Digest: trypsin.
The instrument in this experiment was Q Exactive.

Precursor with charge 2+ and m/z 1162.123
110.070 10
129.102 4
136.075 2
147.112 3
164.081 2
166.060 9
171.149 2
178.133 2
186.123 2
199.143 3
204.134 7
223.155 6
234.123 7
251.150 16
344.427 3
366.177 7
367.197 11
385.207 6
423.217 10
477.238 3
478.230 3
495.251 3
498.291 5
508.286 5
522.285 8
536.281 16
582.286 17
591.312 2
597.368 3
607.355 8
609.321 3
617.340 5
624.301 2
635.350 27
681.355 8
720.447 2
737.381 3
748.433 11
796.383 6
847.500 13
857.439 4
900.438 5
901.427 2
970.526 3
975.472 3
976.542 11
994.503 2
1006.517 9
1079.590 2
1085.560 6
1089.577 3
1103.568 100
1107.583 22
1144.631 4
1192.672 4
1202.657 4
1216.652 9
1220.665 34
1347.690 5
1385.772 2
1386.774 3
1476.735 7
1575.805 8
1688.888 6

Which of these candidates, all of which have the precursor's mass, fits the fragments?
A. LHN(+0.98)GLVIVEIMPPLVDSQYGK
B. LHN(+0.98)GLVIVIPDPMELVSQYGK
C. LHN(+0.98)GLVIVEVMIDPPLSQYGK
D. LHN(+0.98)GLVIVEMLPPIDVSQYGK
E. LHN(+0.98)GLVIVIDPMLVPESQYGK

D
Matched ions (b and y): 20 for A, 15 for B, 16 for C, 23 for D and 14 for E.

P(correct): 99%
Identified fragments:
m/z 1103.568: y(10)
m/z 1220.665: b(11)
m/z 635.350: b(6)
m/z 1107.583: b(10)
m/z 582.286: y(5)
m/z 251.150: b(2)
m/z 536.281: b(5)
m/z 847.500: b(8)
m/z 976.542: b(9)
m/z 748.433: b(7)
m/z 367.197: y(3)
m/z 110.070: Imm-H
m/z 1216.652: y(11)
m/z 1006.517: y(9)
m/z 681.355: y(6)
m/z 1575.805: y(14)
m/z 607.355: a(6)
m/z 204.134: y(2)
m/z 366.177: b(3)
m/z 1476.735: y(13)
m/z 1688.888: y(15)
m/z 223.155: a(2)
m/z 385.207: internal N(+0.98)GLV
m/z 1085.560: y(10)-H2O
m/z 796.383: y(7)
m/z 1347.690: y(12)
m/z 617.340: b(6)-H2O
m/z 508.286: a(5)
m/z 1192.672: a(11)
m/z 1202.657: b(11)-H2O
m/z 129.102: y(1)-H2O
m/z 478.230: y(4)-NH3
m/z 495.251: y(4)
m/z 147.112: y(1)
m/z 609.321: internal PPIDVS
m/z 1089.577: b(10)-H2O
m/z 136.075: Imm-Y
m/z 1079.590: a(10)
m/z 186.123: y(2)-H2O